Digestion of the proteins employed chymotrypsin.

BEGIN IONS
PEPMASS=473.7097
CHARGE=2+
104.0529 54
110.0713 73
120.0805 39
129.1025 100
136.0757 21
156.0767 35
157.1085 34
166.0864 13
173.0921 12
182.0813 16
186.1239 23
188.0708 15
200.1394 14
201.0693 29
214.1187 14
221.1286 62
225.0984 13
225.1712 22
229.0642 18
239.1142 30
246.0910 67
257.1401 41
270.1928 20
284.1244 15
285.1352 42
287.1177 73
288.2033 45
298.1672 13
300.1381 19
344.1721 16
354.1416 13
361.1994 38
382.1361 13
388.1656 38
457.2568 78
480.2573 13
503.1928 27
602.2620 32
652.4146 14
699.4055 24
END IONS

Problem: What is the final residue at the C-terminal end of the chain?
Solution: It is methionine (M).

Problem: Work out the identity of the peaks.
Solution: 287.12 y2, 388.17 y3, 503.19 y4, 602.26 y5, 246.09 b2, 229.06 b2-NH3, 354.14 int. DTH, 104.05 M immonium, 110.07 H immonium

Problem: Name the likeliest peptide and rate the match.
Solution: MNVVDTHM (confident, 99%)

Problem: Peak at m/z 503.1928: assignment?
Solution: The peak at m/z 503.1928 is assigned to y4, which represents the last 4 residues (DTHM), charge 1+.

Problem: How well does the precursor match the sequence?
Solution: From the calculated m/z, 473.7097, an error of 0.0 ppm follows.

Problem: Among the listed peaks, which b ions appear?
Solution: b2.

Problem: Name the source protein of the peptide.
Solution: Eukaryotic translation initiation factor 3 subunit F (eif-3.F, Q18967), residues 15 to 22.